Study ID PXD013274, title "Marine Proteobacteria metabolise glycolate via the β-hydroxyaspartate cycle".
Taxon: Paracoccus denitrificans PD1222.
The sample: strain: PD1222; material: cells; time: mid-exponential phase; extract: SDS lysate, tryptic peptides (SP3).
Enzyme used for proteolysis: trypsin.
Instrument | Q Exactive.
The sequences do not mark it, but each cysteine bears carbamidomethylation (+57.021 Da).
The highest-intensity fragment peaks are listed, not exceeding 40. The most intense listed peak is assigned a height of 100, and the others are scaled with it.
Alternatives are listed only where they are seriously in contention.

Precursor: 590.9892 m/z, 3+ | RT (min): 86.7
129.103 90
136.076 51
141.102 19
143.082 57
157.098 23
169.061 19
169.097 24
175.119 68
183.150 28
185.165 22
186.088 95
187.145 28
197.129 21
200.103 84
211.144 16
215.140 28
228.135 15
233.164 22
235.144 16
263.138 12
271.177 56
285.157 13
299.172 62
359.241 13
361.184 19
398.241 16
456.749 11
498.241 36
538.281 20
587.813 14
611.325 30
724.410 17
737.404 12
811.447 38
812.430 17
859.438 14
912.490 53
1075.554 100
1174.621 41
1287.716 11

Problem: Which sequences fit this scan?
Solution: AAGVGQIVYTSLLHADR - confident

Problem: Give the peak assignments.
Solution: {"129.103": "internal GV-CO", "136.076": "immonium Y", "143.082": "b2+", "157.098": "internal GV", "175.119": "y1+", "186.088": "internal GQ", "200.103": "b3+", "228.135": "internal AGV", "235.144": "internal VY-CO", "263.138": "internal VY", "271.177": "a4+", "285.157": "internal VGQ", "299.172": "b4+", "361.184": "y3+", "398.241": "internal VGQI", "456.749": "y8++", "498.241": "y4+", "538.281": "y9++", "587.813": "y10++", "611.325": "y5+", "724.410": "y6+", "811.447": "y7+", "912.490": "y8+", "1075.554": "y9+", "1174.621": "y10+", "1287.716": "y11+"}

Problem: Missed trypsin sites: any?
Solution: Missed cleavages: none.

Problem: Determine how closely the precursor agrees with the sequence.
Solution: Computed m/z 590.9881, giving +1.9 ppm error.

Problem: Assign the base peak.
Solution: That's y9+ at m/z 1075.554, in other words the last 9 residues (YTSLLHADR), charge 1+.

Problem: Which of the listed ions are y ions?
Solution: y1, y3, y4, y5, y6, y7, y8, y9, y10 and y11.